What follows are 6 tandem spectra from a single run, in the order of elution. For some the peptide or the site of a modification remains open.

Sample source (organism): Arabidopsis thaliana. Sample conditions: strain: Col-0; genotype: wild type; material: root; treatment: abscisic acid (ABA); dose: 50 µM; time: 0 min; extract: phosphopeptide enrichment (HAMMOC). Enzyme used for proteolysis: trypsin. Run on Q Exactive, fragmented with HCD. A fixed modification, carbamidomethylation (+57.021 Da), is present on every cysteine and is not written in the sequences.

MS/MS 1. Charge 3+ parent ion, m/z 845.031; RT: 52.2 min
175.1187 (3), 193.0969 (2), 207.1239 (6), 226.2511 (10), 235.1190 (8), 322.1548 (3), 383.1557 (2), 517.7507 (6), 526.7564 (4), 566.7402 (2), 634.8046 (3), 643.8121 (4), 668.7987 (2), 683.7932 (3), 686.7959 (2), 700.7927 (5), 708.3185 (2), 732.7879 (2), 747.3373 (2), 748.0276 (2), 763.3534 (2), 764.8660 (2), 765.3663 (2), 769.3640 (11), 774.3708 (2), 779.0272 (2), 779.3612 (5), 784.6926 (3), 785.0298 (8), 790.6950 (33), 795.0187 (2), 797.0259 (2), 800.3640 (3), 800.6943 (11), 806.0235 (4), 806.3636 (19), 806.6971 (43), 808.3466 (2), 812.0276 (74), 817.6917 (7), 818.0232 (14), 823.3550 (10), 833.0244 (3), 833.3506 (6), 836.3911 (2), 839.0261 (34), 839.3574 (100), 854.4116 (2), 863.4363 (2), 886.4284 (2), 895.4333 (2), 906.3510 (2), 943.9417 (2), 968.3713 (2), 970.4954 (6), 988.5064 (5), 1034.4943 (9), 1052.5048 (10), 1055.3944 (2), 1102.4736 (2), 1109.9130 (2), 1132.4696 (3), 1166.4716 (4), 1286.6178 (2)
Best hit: QTTSMDKDM[Oxidation]IPHPTSGS[Phospho]TLSM[Oxidation]R - 30%; alternatively QTTSMDKDM[Oxidation]IPHPTS[Phospho]GSTLSM[Oxidation]R - 20%; alternatively QTTSMDKDM[Oxidation]IPHPTSGSTLS[Phospho]M[Oxidation]R - 20%; alternatively QTTSMDKDM[Oxidation]IPHPTSGST[Phospho]LSM[Oxidation]R - 10%; alternatively none of these - 20%
These differ only in where the modification sits.
Measured neutral mass: 2532.071 Da
Assignments (best match):
175.1187 3 y1
193.0969 2 unassigned
207.1239 6 unassigned
226.2511 10 unassigned
235.1190 8 unassigned
322.1548 3 y2
383.1557 2 unassigned
517.7507 6 y10-H3PO4(2+)
526.7564 4 unassigned
566.7402 2 y10(2+)
634.8046 3 y12-H3PO4(2+)
643.8121 4 unassigned
668.7987 2 unassigned
683.7932 3 y12(2+)
686.7959 2 unassigned
700.7927 5 unassigned
708.3185 2 unassigned
732.7879 2 unassigned
747.3373 2 unassigned
748.0276 2 unassigned
763.3534 2 unassigned
764.8660 2 y14-H3PO4(2+)
765.3663 2 y14-H3PO4(2+) M+1
769.3640 11 unassigned
774.3708 2 unassigned
779.0272 2 unassigned
779.3612 5 unassigned
784.6926 3 unassigned
785.0298 8 unassigned
790.6950 33 unassigned
795.0187 2 unassigned
797.0259 2 unassigned
800.3640 3 b14(2+)
800.6943 11 unassigned
806.0235 4 unassigned
806.3636 19 unassigned
806.6971 43 unassigned
808.3466 2 unassigned
812.0276 74 unassigned
817.6917 7 unassigned
818.0232 14 unassigned
823.3550 10 unassigned
833.0244 3 unassigned
833.3506 6 unassigned
836.3911 2 y8-H3PO4
839.0261 34 p-H2O(3+)
839.3574 100 p-NH3(3+)
854.4116 2 unassigned
863.4363 2 unassigned
886.4284 2 y16-H3PO4(2+)
895.4333 2 unassigned
906.3510 2 unassigned
943.9417 2 y17-H3PO4(2+)
968.3713 2 unassigned
970.4954 6 unassigned
988.5064 5 unassigned
1034.4943 9 y10-H3PO4
1052.5048 10 unassigned
1055.3944 2 unassigned
1102.4736 2 unassigned
1109.9130 2 unassigned
1132.4696 3 y10
1166.4716 4 unassigned
1286.6178 2 unassigned

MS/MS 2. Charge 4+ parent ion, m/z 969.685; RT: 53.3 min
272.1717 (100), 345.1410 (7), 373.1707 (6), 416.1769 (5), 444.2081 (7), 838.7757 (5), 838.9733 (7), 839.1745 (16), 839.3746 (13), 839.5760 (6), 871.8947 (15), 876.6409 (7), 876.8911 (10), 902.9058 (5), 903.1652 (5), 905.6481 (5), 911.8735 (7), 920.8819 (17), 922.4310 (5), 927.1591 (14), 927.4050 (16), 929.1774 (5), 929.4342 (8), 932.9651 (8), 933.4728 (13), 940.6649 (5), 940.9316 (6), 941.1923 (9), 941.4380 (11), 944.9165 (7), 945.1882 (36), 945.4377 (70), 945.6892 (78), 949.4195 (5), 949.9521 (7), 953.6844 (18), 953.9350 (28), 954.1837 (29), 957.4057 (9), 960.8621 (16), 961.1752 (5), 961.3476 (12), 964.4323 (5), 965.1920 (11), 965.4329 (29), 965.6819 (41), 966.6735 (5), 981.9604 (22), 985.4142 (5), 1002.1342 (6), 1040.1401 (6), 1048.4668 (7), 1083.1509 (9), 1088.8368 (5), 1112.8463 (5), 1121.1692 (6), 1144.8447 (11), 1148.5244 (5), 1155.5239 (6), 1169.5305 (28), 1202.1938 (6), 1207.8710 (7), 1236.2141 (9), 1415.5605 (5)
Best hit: VASDAADESEHSSEQGQGKPLANSLSSAHLQSM[Oxidation]GT[Phospho]PR - 70%; alternatively VASDAADESEHSSEQGQGKPLANSLSSAHLQS[Phospho]M[Oxidation]GTPR - 20%
These differ only in where the modification sits.
Measured neutral mass: 3874.711 Da
Assignments (best match):
272.1717 100 y2
345.1410 7 int. SEQ
373.1707 6 b4
416.1769 5 unassigned
444.2081 7 b5
838.7757 5 unassigned
838.9733 7 unassigned
839.1745 16 unassigned
839.3746 13 unassigned
839.5760 6 unassigned
871.8947 15 unassigned
876.6409 7 unassigned
876.8911 10 y16(2+)
902.9058 5 unassigned
903.1652 5 unassigned
905.6481 5 unassigned
911.8735 7 unassigned
920.8819 17 unassigned
922.4310 5 unassigned
927.1591 14 y35(4+)
927.4050 16 y35(4+) M+1
929.1774 5 unassigned
929.4342 8 unassigned
932.9651 8 y18-H3PO4(2+)
933.4728 13 y18-H3PO4(2+) M+1
940.6649 5 unassigned
940.9316 6 unassigned
941.1923 9 unassigned
941.4380 11 unassigned
944.9165 7 y36(4+)
945.1882 36 p-H3PO4(4+)
945.4377 70 p-H3PO4(4+) M+1
945.6892 78 p-H3PO4(4+) M+2
949.4195 5 unassigned
949.9521 7 unassigned
953.6844 18 p-CH4SO(4+)
953.9350 28 p-CH4SO(4+) M+1
954.1837 29 p-CH4SO(4+) M+2
957.4057 9 b19(2+)
960.8621 16 unassigned
961.1752 5 unassigned
961.3476 12 unassigned
964.4323 5 b29(3+)
965.1920 11 p-H2O(4+)
965.4329 29 p-NH3(4+)
965.6819 41 p-NH3(4+) M+1
966.6735 5 unassigned
981.9604 22 y18(2+)
985.4142 5 y8
1002.1342 6 b30(3+)
1040.1401 6 unassigned
1048.4668 7 unassigned
1083.1509 9 unassigned
1088.8368 5 unassigned
1112.8463 5 unassigned
1121.1692 6 y31(3+)
1144.8447 11 y32(3+)
1148.5244 5 unassigned
1155.5239 6 unassigned
1169.5305 28 unassigned
1202.1938 6 b35(3+)
1207.8710 7 unassigned
1236.2141 9 unassigned
1415.5605 5 b14

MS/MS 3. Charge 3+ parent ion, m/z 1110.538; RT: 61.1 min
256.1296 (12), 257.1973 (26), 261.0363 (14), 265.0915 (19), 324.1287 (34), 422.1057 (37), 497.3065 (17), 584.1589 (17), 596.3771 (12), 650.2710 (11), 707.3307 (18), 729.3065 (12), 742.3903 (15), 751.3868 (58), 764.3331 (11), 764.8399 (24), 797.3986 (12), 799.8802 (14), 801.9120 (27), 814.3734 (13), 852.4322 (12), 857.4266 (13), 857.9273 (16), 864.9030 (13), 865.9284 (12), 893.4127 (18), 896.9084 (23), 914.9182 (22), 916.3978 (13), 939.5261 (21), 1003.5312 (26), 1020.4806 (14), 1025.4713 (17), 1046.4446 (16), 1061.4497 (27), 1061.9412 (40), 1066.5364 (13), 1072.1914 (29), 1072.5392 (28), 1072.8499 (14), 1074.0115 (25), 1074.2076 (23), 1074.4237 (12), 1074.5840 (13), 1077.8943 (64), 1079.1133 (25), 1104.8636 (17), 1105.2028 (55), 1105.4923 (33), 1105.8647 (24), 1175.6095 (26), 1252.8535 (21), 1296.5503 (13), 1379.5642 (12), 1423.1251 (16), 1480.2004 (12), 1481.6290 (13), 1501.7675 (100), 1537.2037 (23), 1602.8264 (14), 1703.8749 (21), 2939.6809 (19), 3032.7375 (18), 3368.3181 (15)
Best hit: KKPEAS[Phospho]LSSSSSSGNVTTPTQTASTSHLMTVK - 15%; alternatively KKPEASLS[Phospho]SSSSSGNVTTPTQTASTSHLMTVK - 10%; alternatively KKPEASLSS[Phospho]SSSSGNVTTPTQTASTSHLMTVK - 10%; alternatively KKPEASLSSS[Phospho]SSSGNVTTPTQTASTSHLMTVK - 5%; alternatively none of these - 60%
These differ only in where the modification sits.
Measured neutral mass: 3328.592 Da
Assignments (best match):
256.1296 12 unassigned
257.1973 26 b2
261.0363 14 unassigned
265.0915 19 unassigned
324.1287 34 unassigned
422.1057 37 unassigned
497.3065 17 unassigned
584.1589 17 unassigned
596.3771 12 unassigned
650.2710 11 unassigned
707.3307 18 unassigned
729.3065 12 unassigned
742.3903 15 unassigned
751.3868 58 y14(2+)
764.3331 11 b15(2+)
764.8399 24 unassigned
797.3986 12 unassigned
799.8802 14 unassigned
801.9120 27 y15(2+)
814.3734 13 unassigned
852.4322 12 y16(2+)
857.4266 13 unassigned
857.9273 16 unassigned
864.9030 13 unassigned
865.9284 12 b18-H3PO4(2+)
893.4127 18 unassigned
896.9084 23 unassigned
914.9182 22 b18(2+)
916.3978 13 unassigned
939.5261 21 unassigned
1003.5312 26 y9
1020.4806 14 unassigned
1025.4713 17 unassigned
1046.4446 16 unassigned
1061.4497 27 unassigned
1061.9412 40 unassigned
1066.5364 13 unassigned
1072.1914 29 unassigned
1072.5392 28 unassigned
1072.8499 14 unassigned
1074.0115 25 unassigned
1074.2076 23 unassigned
1074.4237 12 unassigned
1074.5840 13 unassigned
1077.8943 64 unassigned
1079.1133 25 unassigned
1104.8636 17 p-NH3(3+)
1105.2028 55 p-NH3(3+) M+1
1105.4923 33 unassigned
1105.8647 24 unassigned
1175.6095 26 y11
1252.8535 21 unassigned
1296.5503 13 unassigned
1379.5642 12 unassigned
1423.1251 16 unassigned
1480.2004 12 unassigned
1481.6290 13 unassigned
1501.7675 100 y14
1537.2037 23 y30(2+)
1602.8264 14 y15
1703.8749 21 y16
2939.6809 19 unassigned
3032.7375 18 unassigned
3368.3181 15 unassigned

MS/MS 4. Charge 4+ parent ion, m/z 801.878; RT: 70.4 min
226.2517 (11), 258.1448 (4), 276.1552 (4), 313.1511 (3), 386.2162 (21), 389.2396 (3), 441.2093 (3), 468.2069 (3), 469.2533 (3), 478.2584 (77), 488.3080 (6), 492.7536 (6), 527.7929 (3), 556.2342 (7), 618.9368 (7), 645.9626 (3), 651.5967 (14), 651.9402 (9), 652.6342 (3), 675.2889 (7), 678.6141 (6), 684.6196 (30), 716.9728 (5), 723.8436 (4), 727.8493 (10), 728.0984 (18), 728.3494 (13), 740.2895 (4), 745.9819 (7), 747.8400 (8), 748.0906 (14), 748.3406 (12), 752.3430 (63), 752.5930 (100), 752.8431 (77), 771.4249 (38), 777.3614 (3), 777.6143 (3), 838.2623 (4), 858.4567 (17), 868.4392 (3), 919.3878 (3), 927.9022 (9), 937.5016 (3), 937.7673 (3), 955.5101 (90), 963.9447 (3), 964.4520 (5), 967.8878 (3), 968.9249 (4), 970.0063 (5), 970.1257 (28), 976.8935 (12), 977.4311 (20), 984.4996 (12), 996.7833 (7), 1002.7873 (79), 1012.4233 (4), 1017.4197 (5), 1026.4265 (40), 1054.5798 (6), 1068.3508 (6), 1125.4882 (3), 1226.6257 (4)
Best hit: VVPTNQDS[Phospho]DTEPKKETEGDVPSPADVIEK - 45%; alternatively VVPT[Phospho]NQDSDTEPKKETEGDVPSPADVIEK - 20%; alternatively VVPTNQDSDT[Phospho]EPKKETEGDVPSPADVIEK - 20%; alternatively none of these - 15%
These differ only in where the modification sits.
Measured neutral mass: 3203.483 Da
Assignments (best match):
226.2517 11 unassigned
258.1448 4 y2-H2O
276.1552 4 y2
313.1511 3 int. PTN
386.2162 21 y7(2+)
389.2396 3 y3
441.2093 3 int. PTNQ
468.2069 3 int. PSPAD
469.2533 3 y9-H2O(2+)
478.2584 77 y9(2+)
488.3080 6 y4
492.7536 6 unassigned
527.7929 3 y10(2+)
556.2342 7 int. PTNQD
618.9368 7 unassigned
645.9626 3 unassigned
651.5967 14 unassigned
651.9402 9 unassigned
652.6342 3 unassigned
675.2889 7 unassigned
678.6141 6 unassigned
684.6196 30 unassigned
716.9728 5 unassigned
723.8436 4 unassigned
727.8493 10 unassigned
728.0984 18 unassigned
728.3494 13 unassigned
740.2895 4 unassigned
745.9819 7 unassigned
747.8400 8 unassigned
748.0906 14 unassigned
748.3406 12 unassigned
752.3430 63 y27(4+)
752.5930 100 y27(4+) M+1
752.8431 77 y27(4+) M+2
771.4249 38 y7
777.3614 3 unassigned
777.6143 3 unassigned
838.2623 4 unassigned
858.4567 17 y8
868.4392 3 unassigned
919.3878 3 unassigned
927.9022 9 unassigned
937.5016 3 y9-H2O
937.7673 3 unassigned
955.5101 90 y9
963.9447 3 unassigned
964.4520 5 unassigned
967.8878 3 unassigned
968.9249 4 unassigned
970.0063 5 y18(2+)
970.1257 28 unassigned
976.8935 12 unassigned
977.4311 20 unassigned
984.4996 12 unassigned
996.7833 7 unassigned
1002.7873 79 y27(3+)
1012.4233 4 unassigned
1017.4197 5 unassigned
1026.4265 40 unassigned
1054.5798 6 y10
1068.3508 6 unassigned
1125.4882 3 b20(2+)
1226.6257 4 y12

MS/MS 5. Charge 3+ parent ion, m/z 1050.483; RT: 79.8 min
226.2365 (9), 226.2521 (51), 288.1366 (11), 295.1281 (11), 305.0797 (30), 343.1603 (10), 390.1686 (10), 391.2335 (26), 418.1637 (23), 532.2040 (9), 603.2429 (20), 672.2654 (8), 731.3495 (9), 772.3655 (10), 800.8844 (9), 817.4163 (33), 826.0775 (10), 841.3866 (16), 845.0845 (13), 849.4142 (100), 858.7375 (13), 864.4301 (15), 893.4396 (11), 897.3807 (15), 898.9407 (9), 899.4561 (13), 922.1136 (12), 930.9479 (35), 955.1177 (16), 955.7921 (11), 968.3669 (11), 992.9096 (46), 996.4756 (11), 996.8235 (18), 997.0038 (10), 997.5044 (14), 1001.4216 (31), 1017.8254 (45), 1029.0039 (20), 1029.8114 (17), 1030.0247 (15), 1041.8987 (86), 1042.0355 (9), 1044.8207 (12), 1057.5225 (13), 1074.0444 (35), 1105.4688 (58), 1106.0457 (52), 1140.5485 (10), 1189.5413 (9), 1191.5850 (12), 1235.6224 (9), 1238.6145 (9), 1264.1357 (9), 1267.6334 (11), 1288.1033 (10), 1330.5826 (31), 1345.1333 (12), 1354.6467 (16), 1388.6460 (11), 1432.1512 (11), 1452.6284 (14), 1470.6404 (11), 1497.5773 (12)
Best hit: GMVSSGGPVS[Phospho]PGPVYPGGRPGAGGLM[Oxidation]PGM[Oxidation]PGTR - 90%
Modifications: phosphorylation on S10, oxidation on M26 and oxidation on M29 | Molecular formula: C130H210N39O44PS3 | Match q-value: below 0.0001 | Measured neutral mass: 3148.427 Da
Assignments:
226.2365 9 unassigned
226.2521 51 unassigned
288.1366 11 b3
295.1281 11 unassigned
305.0797 30 unassigned
343.1603 10 unassigned
390.1686 10 unassigned
391.2335 26 unassigned
418.1637 23 unassigned
532.2040 9 unassigned
603.2429 20 unassigned
672.2654 8 unassigned
731.3495 9 y7
772.3655 10 b9
800.8844 9 y17(2+)
817.4163 33 y18-CH4SO(2+)
826.0775 10 unassigned
841.3866 16 b10-H3PO4
845.0845 13 unassigned
849.4142 100 y18(2+)
858.7375 13 unassigned
864.4301 15 unassigned
893.4396 11 unassigned
897.3807 15 unassigned
898.9407 9 y19-CH4SO(2+)
899.4561 13 unassigned
922.1136 12 unassigned
930.9479 35 y19(2+)
955.1177 16 unassigned
955.7921 11 unassigned
968.3669 11 unassigned
992.9096 46 unassigned
996.4756 11 unassigned
996.8235 18 unassigned
997.0038 10 y21-CH4SO(2+)
997.5044 14 y21-CH4SO(2+) M+1
1001.4216 31 unassigned
1017.8254 45 p-H3PO4(3+)
1029.0039 20 y21(2+)
1029.8114 17 unassigned
1030.0247 15 unassigned
1041.8987 86 unassigned
1042.0355 9 unassigned
1044.8207 12 p-NH3(3+)
1057.5225 13 y22(2+)
1074.0444 35 y23-CH4SO(2+)
1105.4688 58 unassigned
1106.0457 52 y23(2+)
1140.5485 10 y24-H3PO4(2+)
1189.5413 9 y24(2+)
1191.5850 12 b14-H3PO4
1235.6224 9 unassigned
1238.6145 9 y26-H3PO4(2+)
1264.1357 9 unassigned
1267.6334 11 unassigned
1288.1033 10 unassigned
1330.5826 31 unassigned
1345.1333 12 unassigned
1354.6467 16 b15-H3PO4
1388.6460 11 b31-H3PO4(2+)
1432.1512 11 unassigned
1452.6284 14 b15
1470.6404 11 unassigned
1497.5773 12 unassigned

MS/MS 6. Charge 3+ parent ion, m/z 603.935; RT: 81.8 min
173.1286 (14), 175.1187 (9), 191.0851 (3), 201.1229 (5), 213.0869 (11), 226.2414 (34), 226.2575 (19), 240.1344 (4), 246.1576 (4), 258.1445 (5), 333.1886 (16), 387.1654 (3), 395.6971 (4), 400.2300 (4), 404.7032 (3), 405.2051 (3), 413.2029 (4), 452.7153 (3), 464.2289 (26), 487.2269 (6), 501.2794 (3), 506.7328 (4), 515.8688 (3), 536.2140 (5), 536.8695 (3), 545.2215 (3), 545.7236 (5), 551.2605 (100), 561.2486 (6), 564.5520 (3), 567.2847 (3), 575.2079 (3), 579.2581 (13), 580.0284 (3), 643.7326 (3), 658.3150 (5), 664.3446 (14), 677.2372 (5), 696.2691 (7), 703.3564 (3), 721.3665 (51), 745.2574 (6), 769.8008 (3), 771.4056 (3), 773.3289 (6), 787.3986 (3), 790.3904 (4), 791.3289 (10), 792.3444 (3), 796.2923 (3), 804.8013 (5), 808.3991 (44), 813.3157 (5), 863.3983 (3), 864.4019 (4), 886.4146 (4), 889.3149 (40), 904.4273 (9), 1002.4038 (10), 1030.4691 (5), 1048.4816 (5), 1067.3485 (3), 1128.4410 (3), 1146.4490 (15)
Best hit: KYSS[Phospho]MPDISGLSMSAR - 55%; alternatively KYS[Phospho]SMPDISGLSMSAR - 40%
These differ only in where the modification sits.
Measured neutral mass: 1808.783 Da
Assignments (best match):
173.1286 14 int. IS-CO
175.1187 9 y1
191.0851 3 unassigned
201.1229 5 int. IS
213.0869 11 int. PD
226.2414 34 unassigned
226.2575 19 unassigned
240.1344 4 int. ISG-H2O
246.1576 4 y2
258.1445 5 int. ISG
333.1886 16 y3
387.1654 3 unassigned
395.6971 4 y8-H2O(2+)
400.2300 4 unassigned
404.7032 3 y8(2+)
405.2051 3 unassigned
413.2029 4 int. PDIS
452.7153 3 b8-H3PO4(2+)
464.2289 26 y4
487.2269 6 unassigned
501.2794 3 unassigned
506.7328 4 unassigned
515.8688 3 unassigned
536.2140 5 b9-H2O(2+)
536.8695 3 unassigned
545.2215 3 b9(2+)
545.7236 5 unassigned
551.2605 100 y5
561.2486 6 unassigned
564.5520 3 unassigned
567.2847 3 y11(2+)
575.2079 3 unassigned
579.2581 13 b5-H3PO4
580.0284 3 unassigned
643.7326 3 unassigned
658.3150 5 unassigned
664.3446 14 y6
677.2372 5 b5
696.2691 7 unassigned
703.3564 3 y7-H2O
721.3665 51 y7
745.2574 6 unassigned
769.8008 3 unassigned
771.4056 3 unassigned
773.3289 6 unassigned
787.3986 3 unassigned
790.3904 4 y8-H2O
791.3289 10 unassigned
792.3444 3 unassigned
796.2923 3 unassigned
804.8013 5 unassigned
808.3991 44 y8
813.3157 5 unassigned
863.3983 3 unassigned
864.4019 4 unassigned
886.4146 4 unassigned
889.3149 40 b7
904.4273 9 b8-H3PO4
1002.4038 10 b8
1030.4691 5 unassigned
1048.4816 5 b10-H3PO4
1067.3485 3 unassigned
1128.4410 3 b10-H2O
1146.4490 15 b10